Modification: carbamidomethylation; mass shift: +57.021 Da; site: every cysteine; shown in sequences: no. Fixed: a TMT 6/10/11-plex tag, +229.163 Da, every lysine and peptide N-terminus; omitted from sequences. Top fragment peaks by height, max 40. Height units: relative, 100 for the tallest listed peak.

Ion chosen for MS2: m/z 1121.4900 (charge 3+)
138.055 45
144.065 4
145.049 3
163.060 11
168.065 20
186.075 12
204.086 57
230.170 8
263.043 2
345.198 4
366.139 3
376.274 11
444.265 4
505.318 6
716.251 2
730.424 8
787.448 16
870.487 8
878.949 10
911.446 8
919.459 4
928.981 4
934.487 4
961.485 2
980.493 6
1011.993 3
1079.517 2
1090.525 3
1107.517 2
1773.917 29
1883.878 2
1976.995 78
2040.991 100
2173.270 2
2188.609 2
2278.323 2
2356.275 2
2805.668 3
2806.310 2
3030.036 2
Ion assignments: 376.274 = y1 +K, 505.318 = y2 +E, 730.424 = y4 +PQ, 787.448 = y5 +G, 934.487 = y6 +M(+15.99), 345.198 = b1 +D, 444.265 = b2 +V, 870.487 = y6-64, 138.055 = HexNAc fragment, 144.065 = HexNAc fragment, 168.065 = HexNAc-2H2O, 186.075 = HexNAc-H2O, 204.086 = HexNAc, 366.139 = HexHexNAc, 919.459 = Y0^2, 2040.991 = Y1, 230.170 = intact tag
Best candidate: DVNCSVM(+15.99)GPQEK with an N-glycan of about 1525 Da, composition not settled [90%]
Observed mass: 3361.448 Da

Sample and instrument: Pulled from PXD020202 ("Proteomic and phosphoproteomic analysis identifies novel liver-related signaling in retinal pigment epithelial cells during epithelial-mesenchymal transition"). The biological material was derived from Homo sapiens. Experimental condition: strain: hiPSC-derived retinal pigment epithelium (from IMR-90 fibroblast iPSCs); material: cells. The digest was prepared with trypsin. Tandem mass spectra were obtained on Q Exactive. Peaks come from MaxQuant's processed lists, in which most multiply charged fragments are given as 1+.